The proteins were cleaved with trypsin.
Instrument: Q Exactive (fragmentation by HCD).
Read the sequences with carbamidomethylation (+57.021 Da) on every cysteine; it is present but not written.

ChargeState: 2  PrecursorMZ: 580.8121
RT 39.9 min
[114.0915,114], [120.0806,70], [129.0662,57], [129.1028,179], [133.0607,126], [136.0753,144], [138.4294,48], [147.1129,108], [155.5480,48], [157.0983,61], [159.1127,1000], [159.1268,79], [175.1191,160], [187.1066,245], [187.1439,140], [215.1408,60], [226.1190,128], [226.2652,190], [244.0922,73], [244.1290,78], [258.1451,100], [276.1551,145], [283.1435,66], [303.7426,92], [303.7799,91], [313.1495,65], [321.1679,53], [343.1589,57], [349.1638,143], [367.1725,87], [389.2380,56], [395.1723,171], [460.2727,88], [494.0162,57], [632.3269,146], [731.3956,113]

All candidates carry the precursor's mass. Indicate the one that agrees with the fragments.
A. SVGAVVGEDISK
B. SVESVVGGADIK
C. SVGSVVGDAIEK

SVGSVVGDAIEK (C). Ion types: b and y; matched: 3 for A, 2 for B and 8 for C.

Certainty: near certain, 99%
Explained peaks: 147.11 = y_1 | 276.16 = y_2 | 389.24 = y_3 | 460.27 = y_4 | 632.33 = y_6 | 731.40 = y_7 | 187.11 = b_2 | 244.13 = b_3 | 129.10 = y_1-H2O | 258.15 = y_2-H2O | 226.12 = b_3-H2O | 313.15 = b_4-H2O | 159.11 = a_2 | 157.10 = int VG | 244.09 = int GDA | 343.16 = int VGDA